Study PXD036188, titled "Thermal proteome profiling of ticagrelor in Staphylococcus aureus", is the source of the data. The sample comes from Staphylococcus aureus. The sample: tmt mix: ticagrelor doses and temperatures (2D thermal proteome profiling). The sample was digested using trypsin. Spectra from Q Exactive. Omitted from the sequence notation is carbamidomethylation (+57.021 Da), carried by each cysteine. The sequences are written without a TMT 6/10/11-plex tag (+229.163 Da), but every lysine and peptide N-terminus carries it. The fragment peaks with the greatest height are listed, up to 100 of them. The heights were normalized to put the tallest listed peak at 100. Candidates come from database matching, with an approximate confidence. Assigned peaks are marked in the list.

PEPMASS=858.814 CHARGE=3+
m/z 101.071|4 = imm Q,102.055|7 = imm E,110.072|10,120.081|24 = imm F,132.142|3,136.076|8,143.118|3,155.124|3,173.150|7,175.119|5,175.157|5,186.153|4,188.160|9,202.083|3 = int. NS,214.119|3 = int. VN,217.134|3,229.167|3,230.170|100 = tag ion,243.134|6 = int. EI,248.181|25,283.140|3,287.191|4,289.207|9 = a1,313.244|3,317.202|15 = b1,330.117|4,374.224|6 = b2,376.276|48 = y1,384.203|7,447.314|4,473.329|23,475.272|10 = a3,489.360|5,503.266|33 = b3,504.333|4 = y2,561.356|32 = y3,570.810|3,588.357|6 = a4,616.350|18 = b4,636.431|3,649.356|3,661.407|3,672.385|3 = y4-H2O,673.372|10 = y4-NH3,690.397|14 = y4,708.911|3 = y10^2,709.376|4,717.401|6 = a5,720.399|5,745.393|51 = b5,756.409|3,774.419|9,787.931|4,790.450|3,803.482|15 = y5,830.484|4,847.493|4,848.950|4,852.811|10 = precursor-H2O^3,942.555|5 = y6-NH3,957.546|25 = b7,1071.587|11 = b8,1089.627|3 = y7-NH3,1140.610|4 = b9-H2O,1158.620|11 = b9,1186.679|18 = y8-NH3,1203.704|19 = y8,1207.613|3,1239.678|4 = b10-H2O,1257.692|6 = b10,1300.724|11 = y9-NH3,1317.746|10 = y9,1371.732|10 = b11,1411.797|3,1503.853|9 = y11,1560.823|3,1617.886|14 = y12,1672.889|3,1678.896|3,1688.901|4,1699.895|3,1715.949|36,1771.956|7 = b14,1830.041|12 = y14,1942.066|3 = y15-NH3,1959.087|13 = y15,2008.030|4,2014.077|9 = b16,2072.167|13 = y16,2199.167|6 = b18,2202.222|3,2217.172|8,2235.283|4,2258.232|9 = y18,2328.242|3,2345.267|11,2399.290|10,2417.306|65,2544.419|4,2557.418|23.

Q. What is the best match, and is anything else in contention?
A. SGEIELVNSVNPFRIEGQK (near certain, 99%)